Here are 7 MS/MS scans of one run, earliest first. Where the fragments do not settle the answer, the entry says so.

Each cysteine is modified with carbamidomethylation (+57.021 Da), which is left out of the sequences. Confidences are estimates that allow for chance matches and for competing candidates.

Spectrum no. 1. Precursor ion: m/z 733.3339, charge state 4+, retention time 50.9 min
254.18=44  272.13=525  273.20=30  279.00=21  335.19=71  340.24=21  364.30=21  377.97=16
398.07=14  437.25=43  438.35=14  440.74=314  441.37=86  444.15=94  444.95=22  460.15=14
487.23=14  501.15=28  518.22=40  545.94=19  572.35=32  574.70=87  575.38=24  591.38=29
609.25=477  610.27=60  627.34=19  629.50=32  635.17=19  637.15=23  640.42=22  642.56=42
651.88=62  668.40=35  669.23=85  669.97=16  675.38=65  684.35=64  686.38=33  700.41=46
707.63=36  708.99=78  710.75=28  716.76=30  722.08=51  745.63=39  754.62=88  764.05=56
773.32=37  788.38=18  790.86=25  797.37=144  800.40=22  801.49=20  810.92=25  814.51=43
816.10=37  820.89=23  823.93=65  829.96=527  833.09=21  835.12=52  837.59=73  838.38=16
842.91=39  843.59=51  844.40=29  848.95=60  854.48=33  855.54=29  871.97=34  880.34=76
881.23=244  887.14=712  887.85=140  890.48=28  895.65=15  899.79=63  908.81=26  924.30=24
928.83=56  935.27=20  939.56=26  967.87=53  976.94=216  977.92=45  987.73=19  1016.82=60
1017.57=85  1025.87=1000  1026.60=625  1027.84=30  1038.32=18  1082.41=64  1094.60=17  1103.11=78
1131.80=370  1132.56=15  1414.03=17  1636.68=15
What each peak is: y2 +PR = 272.13 | y4 +GD = 444.15 | y6 +GA = 572.35 | y7 +P = 669.23 | y10 +PGG = 880.34 | y10++ = 440.74 | y13++ +S(+79.97)PL = 629.50 | y16++ +EKL = 814.51 | b17++ = 1025.87 | b19++ +PG = 1103.11 | b20++ +G = 1131.80 | b23+++ +PGA = 829.96 | b25+++ +GD = 887.14 | y2-H2O = 254.18 | b5-H2O = 609.25 | b9-H3PO4++ = 518.22 | b10-H3PO4++ = 574.70 | b15-H3PO4++ = 871.97 | b17-H3PO4++ = 976.94 | b20-H3PO4++ = 1082.41 | b23-H3PO4+++ = 797.37 | b25-H2O+++ = 881.23 | b20+++ or b21-H3PO4+++ = 754.62 | b5-H2O 13C = 610.27
Top candidate: SFS(+79.97)PKS(+79.97)PLELGEKLS(+79.97)PLPGGPGAGDPR
Posterior probability: 0.75
Competing matches: S(+79.97)FSPKS(+79.97)PLELGEKLS(+79.97)PLPGGPGAGDPR 0.10; S(+79.97)FS(+79.97)PKSPLELGEKLS(+79.97)PLPGGPGAGDPR 0.05
The doubt is over which residue is modified.
Protein match: NGFI-A-binding protein 2 (Nab2, Q61127)
Measured neutral mass: 2929.306 Da

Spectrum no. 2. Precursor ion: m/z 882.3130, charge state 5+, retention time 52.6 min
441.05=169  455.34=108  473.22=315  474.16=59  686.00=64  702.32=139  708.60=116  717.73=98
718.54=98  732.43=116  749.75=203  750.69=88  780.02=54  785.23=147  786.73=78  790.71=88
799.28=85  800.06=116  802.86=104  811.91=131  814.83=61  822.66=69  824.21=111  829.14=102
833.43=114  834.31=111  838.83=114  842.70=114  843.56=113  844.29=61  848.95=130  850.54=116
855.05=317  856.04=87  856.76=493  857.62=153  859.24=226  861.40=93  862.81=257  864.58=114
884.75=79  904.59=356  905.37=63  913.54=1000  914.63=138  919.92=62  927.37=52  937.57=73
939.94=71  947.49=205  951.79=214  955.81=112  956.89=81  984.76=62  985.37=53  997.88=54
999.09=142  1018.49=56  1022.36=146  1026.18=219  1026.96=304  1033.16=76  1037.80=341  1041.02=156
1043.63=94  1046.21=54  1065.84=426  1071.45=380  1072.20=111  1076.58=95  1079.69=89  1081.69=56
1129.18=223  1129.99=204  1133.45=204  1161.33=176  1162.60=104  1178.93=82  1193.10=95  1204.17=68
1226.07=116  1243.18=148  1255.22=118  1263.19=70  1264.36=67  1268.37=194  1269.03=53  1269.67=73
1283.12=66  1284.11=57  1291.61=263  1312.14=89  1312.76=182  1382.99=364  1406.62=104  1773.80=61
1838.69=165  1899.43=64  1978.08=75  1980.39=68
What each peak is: y4 = 473.22 | y6 +KM = 732.43 | y7 +E = 861.40 | y18++ = 1071.45 | y19++ +D = 1129.18 | y21++ +EV = 1243.18 | y22++ +P = 1291.61 | b13++ = 749.75 | b14++ +V = 799.28 | b15++ +D = 856.76 | b16++ +L = 913.54 | b20++ = 1133.45 | b23++ +GAD = 1255.22 | b24++ +D = 1312.76 | b31++ = 1773.80 | b36+++ = 1382.99 | y7-NH3 = 844.29 | y12-H3PO4++ = 702.32 | y18-H3PO4++ = 1022.36 | prec-H3PO4^5 = 862.81 | y4 13C = 474.16
Top candidate: FSEMMDHM(+15.99)GGDEDVDLPEVDGADDDS(+79.97)QDS(+79.97)DDEKMPDLE selected as M+1
Posterior probability: 0.35
Competing matches: FSEM(+15.99)MDHMGGDEDVDLPEVDGADDDS(+79.97)QDS(+79.97)DDEKMPDLE selected as M+1 0.25; FSEMM(+15.99)DHMGGDEDVDLPEVDGADDDS(+79.97)QDS(+79.97)DDEKMPDLE selected as M+1 0.25
The doubt is over which residue is modified.
Protein match: Prostaglandin E synthase 3 (Ptges3, Q9R0Q7)
Measured neutral mass: 4406.529 Da (M+1 peak)

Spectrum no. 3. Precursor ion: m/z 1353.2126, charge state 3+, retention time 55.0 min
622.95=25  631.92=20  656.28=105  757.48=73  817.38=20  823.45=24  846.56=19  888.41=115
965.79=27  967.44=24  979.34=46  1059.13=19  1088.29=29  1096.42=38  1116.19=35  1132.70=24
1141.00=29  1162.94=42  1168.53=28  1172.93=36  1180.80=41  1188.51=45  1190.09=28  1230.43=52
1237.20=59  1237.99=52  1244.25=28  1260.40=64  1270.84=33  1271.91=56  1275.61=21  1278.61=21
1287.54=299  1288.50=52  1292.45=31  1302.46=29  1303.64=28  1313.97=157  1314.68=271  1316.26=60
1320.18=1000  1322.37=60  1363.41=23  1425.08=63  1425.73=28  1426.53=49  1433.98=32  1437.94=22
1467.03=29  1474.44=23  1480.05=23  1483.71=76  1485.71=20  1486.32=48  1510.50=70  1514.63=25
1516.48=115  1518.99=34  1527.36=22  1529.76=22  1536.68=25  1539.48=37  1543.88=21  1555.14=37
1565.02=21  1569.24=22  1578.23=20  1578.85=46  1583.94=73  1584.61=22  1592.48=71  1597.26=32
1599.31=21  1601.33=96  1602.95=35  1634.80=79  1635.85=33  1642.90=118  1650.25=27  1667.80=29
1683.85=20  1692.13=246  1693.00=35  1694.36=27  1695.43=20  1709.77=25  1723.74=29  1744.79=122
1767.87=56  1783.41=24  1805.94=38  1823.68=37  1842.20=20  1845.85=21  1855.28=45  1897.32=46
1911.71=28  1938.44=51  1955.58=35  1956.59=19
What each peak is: y6 = 656.28 | y7 +T = 757.48 | y8 +M = 888.41 | b12 = 1425.73 | b27++ = 1584.61 | y14-H3PO4 = 1485.71 | y27-H3PO4++ = 1514.63 | b16-H2O = 1823.68 | b28-H3PO4++ = 1601.33 | y12 or y22++ = 1287.54 | prec-H3PO4+++ = 1320.18
Top candidate: IDEPNTPYHNMIGDDEDAYS(+79.97)DS(+79.97)EGNEVMTPDILAK selected as M+2
Posterior probability: 0.45
Competing matches: IDEPNT(+79.97)PYHNMIGDDEDAYSDS(+79.97)EGNEVMTPDILAK selected as M+2 0.15; IDEPNTPYHNMIGDDEDAY(+79.97)SDS(+79.97)EGNEVMTPDILAK selected as M+2 0.10; IDEPNT(+79.97)PYHNMIGDDEDAYS(+79.97)DSEGNEVMTPDILAK selected as M+2 0.10
The doubt is over which residue is modified.
Measured neutral mass: 4056.616 Da (M+2 peak)

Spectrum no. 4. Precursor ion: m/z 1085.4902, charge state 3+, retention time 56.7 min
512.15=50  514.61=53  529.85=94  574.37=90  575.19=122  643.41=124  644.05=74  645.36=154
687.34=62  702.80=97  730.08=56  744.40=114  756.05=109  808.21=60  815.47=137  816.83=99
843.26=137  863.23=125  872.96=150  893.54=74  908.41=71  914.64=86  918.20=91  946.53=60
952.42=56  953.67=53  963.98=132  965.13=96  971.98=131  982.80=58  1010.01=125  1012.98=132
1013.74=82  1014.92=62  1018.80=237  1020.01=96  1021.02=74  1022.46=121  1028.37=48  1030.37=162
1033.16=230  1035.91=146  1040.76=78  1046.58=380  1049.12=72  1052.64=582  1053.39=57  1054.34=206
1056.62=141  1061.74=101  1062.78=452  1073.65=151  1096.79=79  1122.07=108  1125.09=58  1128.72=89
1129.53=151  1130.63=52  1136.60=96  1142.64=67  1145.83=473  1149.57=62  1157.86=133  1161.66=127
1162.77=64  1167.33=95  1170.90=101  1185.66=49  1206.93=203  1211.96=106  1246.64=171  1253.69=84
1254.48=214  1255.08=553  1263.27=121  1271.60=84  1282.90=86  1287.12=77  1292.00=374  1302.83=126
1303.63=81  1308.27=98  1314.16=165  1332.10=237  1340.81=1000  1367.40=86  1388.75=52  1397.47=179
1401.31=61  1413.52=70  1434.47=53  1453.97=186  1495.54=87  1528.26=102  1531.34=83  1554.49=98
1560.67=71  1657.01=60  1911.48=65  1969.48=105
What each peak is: y5 = 645.36 | y6 +V = 744.40 | y7 +V = 843.26 | y8 +A = 914.64 | y10 +SQ = 1129.53 | y19++ = 1145.83 | y21++ +SM = 1254.48 | y23++ +GD = 1340.81 | y24++ +I = 1397.47 | y25++ +L = 1453.97 | b5 = 574.37 | b20++ = 1170.90 | y19-H3PO4++ = 1096.79 | y19-H2O++ = 1136.60 | y22-H3PO4++ = 1263.27 | y23-H3PO4++ = 1292.00 | b9-H2O = 946.53 | b20-H2O++ = 1161.66 | b22-H3PO4++ = 1206.93 | b26-H3PO4++ = 1434.47 | b27-H2O++ = 1531.34 | y11++ or y17-H3PO4+++ = 643.41 | prec-H3PO4+++ = 1052.64
Top candidate: VTFLIGDSMS(+79.97)PDS(+79.97)DTELRSQAVVDQINR selected as M+1
Posterior probability: 0.50
Competing matches: VTFLIGDSMS(+79.97)PDSDT(+79.97)ELRSQAVVDQINR selected as M+1 0.25; VTFLIGDS(+79.97)MSPDS(+79.97)DTELRSQAVVDQINR selected as M+1 0.10; VTFLIGDS(+79.97)MS(+79.97)PDSDTELRSQAVVDQINR selected as M+1 0.05
The doubt is over which residue is modified.
Protein match: Folliculin-interacting protein 1 (Fnip1, Q68FD7)
Measured neutral mass: 3253.449 Da (M+1 peak)

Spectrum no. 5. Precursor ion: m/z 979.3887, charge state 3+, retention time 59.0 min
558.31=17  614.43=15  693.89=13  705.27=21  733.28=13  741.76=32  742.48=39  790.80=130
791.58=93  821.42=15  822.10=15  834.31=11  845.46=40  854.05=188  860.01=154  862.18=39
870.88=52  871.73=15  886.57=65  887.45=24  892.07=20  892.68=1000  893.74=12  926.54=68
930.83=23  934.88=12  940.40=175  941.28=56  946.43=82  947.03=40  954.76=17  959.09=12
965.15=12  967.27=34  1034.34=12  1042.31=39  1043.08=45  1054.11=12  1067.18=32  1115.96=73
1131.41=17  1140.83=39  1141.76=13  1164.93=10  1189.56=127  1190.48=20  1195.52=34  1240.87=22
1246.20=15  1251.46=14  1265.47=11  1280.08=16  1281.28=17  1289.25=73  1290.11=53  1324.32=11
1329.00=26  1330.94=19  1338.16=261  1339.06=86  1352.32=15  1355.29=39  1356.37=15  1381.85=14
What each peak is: y13++ = 790.80 | y14++ +C = 870.88 | y17++ +SQQ = 1042.31 | y18++ +F = 1115.96 | y19++ +F = 1189.56 | y22++ +PSL = 1338.16 | y22+++ = 892.68 | b6 = 705.27 | b10 = 1195.52 | b16++ = 947.03 | y13-H3PO4++ = 741.76 | y18-H3PO4++ = 1067.18 | y21-H2O+++ = 854.05 | y21+++ or y22-H3PO4+++ = 860.01 | prec-H3PO4+++ = 946.43
Top candidate: FLPSLFFSQQCPGTS(+79.97)DDS(+79.97)ADERDR selected as M+1
Posterior probability: 0.60
Competing matches: FLPSLFFSQQCPGT(+79.97)SDDS(+79.97)ADERDR selected as M+1 0.15; FLPSLFFSQQCPGT(+79.97)S(+79.97)DDSADERDR selected as M+1 0.15; FLPSLFFSQ(+0.98)QCPGT(+79.97)SDDS(+79.97)ADERDR 0.05
Protein match: Paired amphipathic helix protein Sin3b (Sin3b, Q62141)
Measured neutral mass: 2935.144 Da (M+1 peak)

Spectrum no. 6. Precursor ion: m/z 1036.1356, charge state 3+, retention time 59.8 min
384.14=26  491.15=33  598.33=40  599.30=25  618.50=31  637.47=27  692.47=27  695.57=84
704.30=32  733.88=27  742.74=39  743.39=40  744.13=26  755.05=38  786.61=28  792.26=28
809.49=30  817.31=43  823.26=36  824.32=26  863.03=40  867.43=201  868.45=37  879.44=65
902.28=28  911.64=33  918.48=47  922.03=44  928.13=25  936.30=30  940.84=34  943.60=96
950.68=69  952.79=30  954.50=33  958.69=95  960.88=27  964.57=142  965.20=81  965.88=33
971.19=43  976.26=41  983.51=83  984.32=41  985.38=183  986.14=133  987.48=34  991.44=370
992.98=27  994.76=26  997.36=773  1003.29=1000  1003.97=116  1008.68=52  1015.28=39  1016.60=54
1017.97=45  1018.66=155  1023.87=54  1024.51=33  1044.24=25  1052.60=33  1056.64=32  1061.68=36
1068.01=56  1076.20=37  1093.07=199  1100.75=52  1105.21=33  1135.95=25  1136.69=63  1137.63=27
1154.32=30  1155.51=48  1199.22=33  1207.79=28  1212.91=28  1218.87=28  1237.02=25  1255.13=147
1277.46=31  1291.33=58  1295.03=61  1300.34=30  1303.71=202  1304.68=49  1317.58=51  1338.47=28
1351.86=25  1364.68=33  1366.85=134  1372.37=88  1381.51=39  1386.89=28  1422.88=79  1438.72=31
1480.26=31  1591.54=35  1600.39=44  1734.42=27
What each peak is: y7 = 817.31 | y12 = 1372.37 | y18++ = 985.38 | y20++ +SK = 1093.07 | y24++ = 1255.13 | y25++ +P = 1303.71 | y28+++ +SSS(+79.97) = 983.51 | b18++ = 867.43 | b27++ = 1366.85 | b29++ +LN = 1480.26 | y9-H3PO4 = 943.60 | y10-H3PO4 = 1056.64 | y13-H3PO4++ = 695.57 | y21-H3PO4++ = 1100.75 | b27-H3PO4++ = 1317.58 | prec-H3PO4+++ = 1003.29
Top candidate: TGSSS(+79.97)PPGGLSKPGSQLDSMLGS(+79.97)LQSDLNK selected as M+1
Posterior probability: 0.40
Competing matches: TGSSS(+79.97)PPGGLSKPGSQLDSMLGSLQS(+79.97)DLNK selected as M+1 0.20; TGSSS(+79.97)PPGGLSKPGSQLDS(+79.97)MLGSLQSDLNK selected as M+1 0.10; TGSS(+79.97)SPPGGLSKPGSQLDSMLGS(+79.97)LQSDLNK selected as M+1 0.05
The doubt is over which residue is modified.
Measured neutral mass: 3105.385 Da (M+1 peak)

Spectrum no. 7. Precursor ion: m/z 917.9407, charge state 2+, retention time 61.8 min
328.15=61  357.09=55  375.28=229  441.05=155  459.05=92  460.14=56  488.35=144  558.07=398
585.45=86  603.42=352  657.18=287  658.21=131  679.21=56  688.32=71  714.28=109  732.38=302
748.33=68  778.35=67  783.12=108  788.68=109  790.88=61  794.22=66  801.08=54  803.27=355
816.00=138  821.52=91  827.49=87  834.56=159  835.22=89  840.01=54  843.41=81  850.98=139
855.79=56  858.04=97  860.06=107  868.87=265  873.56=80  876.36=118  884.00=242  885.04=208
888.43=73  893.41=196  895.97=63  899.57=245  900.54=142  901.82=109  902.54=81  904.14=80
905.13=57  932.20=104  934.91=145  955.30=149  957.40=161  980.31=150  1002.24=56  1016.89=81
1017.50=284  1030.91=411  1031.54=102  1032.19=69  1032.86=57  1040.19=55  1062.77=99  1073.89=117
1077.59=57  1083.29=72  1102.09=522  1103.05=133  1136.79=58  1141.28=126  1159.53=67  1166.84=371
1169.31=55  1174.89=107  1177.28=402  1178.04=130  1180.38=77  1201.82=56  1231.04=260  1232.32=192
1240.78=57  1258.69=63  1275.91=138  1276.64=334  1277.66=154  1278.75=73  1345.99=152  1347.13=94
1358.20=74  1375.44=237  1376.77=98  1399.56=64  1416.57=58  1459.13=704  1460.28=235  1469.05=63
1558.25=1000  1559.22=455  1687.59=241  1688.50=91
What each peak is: y3 +VEK = 375.28 | y4 +L = 488.35 | y5 +D = 603.42 | y6 +E = 732.38 | y7 +A = 803.27 | y8 +V = 902.54 | y9 +D = 1017.50 | y10 +C = 1177.28 | y11 +V = 1276.64 | y12 +V = 1375.44 | y12++ = 688.32 | y14++ +SL = 788.68 | b11 = 1232.32 | y3-H2O = 357.09 | y6-H2O = 714.28 | y10-H2O = 1159.53 | y11-H2O = 1258.69 | y11 13C = 1277.66
Top candidate: (+43.01)-SESLVVCDVAEDLVEK
Posterior probability: 0.85
Competing matches: none
Chemical formula: C76H127N19O31S
Calculated monoisotopic mass: 1833.8666 Da
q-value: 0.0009
Protein match: Glia maturation factor beta (Gmfb, Q9CQI3)
Measured neutral mass: 1833.867 Da

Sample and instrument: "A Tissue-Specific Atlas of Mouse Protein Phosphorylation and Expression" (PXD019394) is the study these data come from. The sample analysed here came from Mus musculus. Experimental condition: run type: fraction series; material: testis; extract: phosphopeptides, SCX-IMAC enrichment; fraction: 4. The protease used was trypsin. Instrument: LTQ Orbitrap; fragmentation: CID. Fragment m/z values are accurate only to about 0.5.